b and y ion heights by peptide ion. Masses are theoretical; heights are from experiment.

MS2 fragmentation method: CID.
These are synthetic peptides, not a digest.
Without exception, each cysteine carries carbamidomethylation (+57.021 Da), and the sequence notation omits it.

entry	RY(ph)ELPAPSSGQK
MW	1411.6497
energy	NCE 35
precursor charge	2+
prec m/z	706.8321
332.193,4%[y3] 400.138,2%[b2] 419.225,7%[y4] 506.257,4%[y5] 529.181,12%[b3]
603.310,69%[y6] 642.265,47%[b4] 674.347,6%[y7] 739.317,6%[b5] 771.400,40%[y8]
810.355,100%[b6] 884.484,10%[y9] 907.407,3%[b7] 994.439,2%[b8] 1013.526,1%[y10]
1138.493,3%[b10] 1256.556,1%[y11] 1266.551,13%[b11]

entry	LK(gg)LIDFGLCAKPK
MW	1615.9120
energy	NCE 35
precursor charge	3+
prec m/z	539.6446
235.160,2%[b3(2+)] 244.166,16%[y2] 302.168,11%[y5(2+)] 349.216,2%[b5(2+)] 356.229,12%[b2]
358.710,12%[y6(2+)] 372.261,6%[y3] 387.221,16%[y7(2+)] 422.750,2%[b6(2+)] 443.298,25%[y4]
451.261,8%[b7(2+)] 460.755,100%[y8(2+)] 469.313,10%[b3] 507.803,5%[b8(2+)] 518.268,14%[y9(2+)]
574.810,13%[y10(2+)] 582.397,6%[b4] 587.818,2%[b9(2+)] 603.328,74%[y5] 623.337,2%[b10(2+)]
631.352,71%[y11(2+)] 687.384,3%[b11(2+)] 697.424,43%[b5] 716.412,12%[y6] 735.911,2%[b12(2+)]
752.421,19%[y12(2+)] 773.434,16%[y7] 844.493,7%[b6] 901.514,34%[b7] 920.502,3%[y8]
1014.598,8%[b8] 1035.529,3%[y9] 1245.666,3%[b10]